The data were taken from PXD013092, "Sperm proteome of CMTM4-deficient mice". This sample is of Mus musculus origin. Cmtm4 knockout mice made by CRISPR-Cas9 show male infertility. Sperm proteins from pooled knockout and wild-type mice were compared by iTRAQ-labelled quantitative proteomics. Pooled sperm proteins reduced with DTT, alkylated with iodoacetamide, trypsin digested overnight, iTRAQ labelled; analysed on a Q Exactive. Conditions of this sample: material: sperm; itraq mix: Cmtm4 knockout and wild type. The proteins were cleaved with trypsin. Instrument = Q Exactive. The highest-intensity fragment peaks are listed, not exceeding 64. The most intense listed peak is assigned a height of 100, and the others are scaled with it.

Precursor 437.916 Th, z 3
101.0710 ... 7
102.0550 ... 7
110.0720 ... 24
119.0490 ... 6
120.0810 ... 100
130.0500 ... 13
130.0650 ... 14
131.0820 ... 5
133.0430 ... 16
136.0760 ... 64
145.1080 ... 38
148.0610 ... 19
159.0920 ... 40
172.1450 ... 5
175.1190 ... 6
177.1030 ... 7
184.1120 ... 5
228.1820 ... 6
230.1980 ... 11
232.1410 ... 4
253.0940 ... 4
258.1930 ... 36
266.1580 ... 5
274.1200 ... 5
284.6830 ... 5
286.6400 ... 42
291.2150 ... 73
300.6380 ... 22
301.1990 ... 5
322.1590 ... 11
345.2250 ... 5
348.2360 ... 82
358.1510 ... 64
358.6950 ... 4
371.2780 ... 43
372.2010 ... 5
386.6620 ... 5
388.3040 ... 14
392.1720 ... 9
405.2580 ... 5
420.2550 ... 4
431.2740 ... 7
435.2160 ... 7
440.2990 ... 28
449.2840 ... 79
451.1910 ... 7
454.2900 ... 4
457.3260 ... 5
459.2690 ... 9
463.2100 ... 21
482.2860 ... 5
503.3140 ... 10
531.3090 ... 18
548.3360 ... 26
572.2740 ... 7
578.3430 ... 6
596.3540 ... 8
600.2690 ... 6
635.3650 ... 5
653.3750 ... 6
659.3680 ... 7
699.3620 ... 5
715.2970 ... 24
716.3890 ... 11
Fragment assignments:
m/z 291.22: y(1)
m/z 348.24: y(2)
m/z 449.28: y(3)
m/z 596.35: y(4)
m/z 653.38: y(5)
m/z 258.19: b(1)
m/z 371.28: b(2)
m/z 531.31: b(3)
m/z 659.37: b(4)
m/z 716.39: b(5)
m/z 431.27: y(3)-H2O
m/z 578.34: y(4)-H2O
m/z 635.37: y(5)-H2O
m/z 699.36: b(5)-NH3
m/z 230.20: a(1)
m/z 503.31: a(3)
m/z 274.12: internal IC[Carbamidomethyl]
m/z 101.07: imm. Q
m/z 120.08: imm. F
m/z 133.04: imm. C(cam)
m/z 145.11: whole tag
Sequence: [iTRAQ4plex]-IIC[Carbamidomethyl]QGFTGK[iTRAQ4plex] 99%
Monoisotopic mass: 1310.7260 Da
Bond coverage: 8 of 8
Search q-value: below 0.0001
Protein's organism: Mus musculus